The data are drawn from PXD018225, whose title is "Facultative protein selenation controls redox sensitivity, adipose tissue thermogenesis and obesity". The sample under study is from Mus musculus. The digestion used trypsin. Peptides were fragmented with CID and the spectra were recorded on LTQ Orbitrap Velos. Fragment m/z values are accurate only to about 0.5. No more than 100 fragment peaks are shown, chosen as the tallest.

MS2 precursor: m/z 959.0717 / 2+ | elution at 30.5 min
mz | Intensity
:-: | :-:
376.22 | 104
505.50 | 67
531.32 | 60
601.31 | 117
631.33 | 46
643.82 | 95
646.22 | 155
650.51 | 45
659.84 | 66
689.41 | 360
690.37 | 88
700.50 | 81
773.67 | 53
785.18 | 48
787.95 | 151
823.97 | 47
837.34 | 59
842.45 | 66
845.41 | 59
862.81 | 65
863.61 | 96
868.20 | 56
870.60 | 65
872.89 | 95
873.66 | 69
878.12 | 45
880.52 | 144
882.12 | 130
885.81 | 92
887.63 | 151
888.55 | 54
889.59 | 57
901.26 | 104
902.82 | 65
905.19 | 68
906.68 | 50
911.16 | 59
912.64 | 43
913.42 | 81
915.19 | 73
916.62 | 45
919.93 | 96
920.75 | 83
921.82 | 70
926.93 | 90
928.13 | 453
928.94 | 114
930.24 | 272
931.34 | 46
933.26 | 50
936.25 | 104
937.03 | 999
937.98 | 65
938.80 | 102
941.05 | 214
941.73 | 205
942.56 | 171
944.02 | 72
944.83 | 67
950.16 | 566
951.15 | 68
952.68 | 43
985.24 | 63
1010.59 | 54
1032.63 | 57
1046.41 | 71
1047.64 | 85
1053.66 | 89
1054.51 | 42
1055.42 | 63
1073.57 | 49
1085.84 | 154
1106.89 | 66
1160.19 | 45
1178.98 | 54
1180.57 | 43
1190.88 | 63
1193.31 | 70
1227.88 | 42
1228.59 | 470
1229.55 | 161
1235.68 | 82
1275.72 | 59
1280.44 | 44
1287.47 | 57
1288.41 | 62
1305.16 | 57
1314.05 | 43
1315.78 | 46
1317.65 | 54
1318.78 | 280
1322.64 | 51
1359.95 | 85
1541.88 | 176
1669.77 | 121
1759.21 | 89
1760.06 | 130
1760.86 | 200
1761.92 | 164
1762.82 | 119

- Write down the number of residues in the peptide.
  Length: 10 residues.

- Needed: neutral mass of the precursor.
  Computed: 1916.129 Da. Method: (m/z − 1.00728) × 2.

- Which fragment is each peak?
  {"376.22": "y1", "689.41": "y4", "787.95": "y9++", "700.50": "b2", "863.61": "b3", "1228.59": "b6", "1541.88": "b9", "601.31": "y3-NH3", "845.41": "b3-H2O", "950.16": "prec-H2O++", "690.37": "y4 iso1", "1229.55": "b6 iso1"}

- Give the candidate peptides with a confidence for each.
  1. (+229.16)-IK(+229.16)YSYDALEK(+229.16) 0.99

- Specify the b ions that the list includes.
  b2, b3, b6 and b9.